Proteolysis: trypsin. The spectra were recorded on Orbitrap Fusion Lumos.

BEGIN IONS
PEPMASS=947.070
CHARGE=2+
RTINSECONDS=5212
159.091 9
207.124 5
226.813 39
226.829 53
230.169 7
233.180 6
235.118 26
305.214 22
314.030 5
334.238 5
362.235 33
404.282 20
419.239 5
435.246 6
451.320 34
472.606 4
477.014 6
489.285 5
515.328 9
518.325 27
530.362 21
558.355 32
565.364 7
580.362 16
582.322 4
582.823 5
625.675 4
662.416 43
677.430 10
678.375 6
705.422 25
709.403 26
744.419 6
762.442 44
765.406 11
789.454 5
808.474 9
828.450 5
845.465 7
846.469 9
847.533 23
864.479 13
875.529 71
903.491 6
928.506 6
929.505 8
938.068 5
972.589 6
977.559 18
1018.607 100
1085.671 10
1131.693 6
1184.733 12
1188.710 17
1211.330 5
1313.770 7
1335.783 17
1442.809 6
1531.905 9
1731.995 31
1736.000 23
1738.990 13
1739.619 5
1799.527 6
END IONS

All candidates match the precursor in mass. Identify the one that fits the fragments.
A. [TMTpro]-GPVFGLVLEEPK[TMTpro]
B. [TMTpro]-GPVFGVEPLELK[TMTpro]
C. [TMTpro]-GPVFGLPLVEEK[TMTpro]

Pick C, [TMTpro]-GPVFGLPLVEEK[TMTpro].

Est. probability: 99%
Peaks accounted for:
* 305.21 = tag ion
* 334.24 = a1
* 362.24 = b1
* 451.32 = y1
* 530.36 = a3
* 558.36 = b3
* 580.36 = y2
* 677.43 = a4
* 705.42 = b4
* 709.40 = y3
* 762.44 = b5
* 808.47 = y4
* 847.53 = a6
* 875.53 = b6
* 938.07 = precursor-H2O++
* 972.59 = b7
* 1018.61 = y6
* 1085.67 = b8
* 1131.69 = y7
* 1184.73 = b9
* 1188.71 = y8
* 1313.77 = b10
* 1335.78 = y9
* 1442.81 = b11
* 1531.91 = y11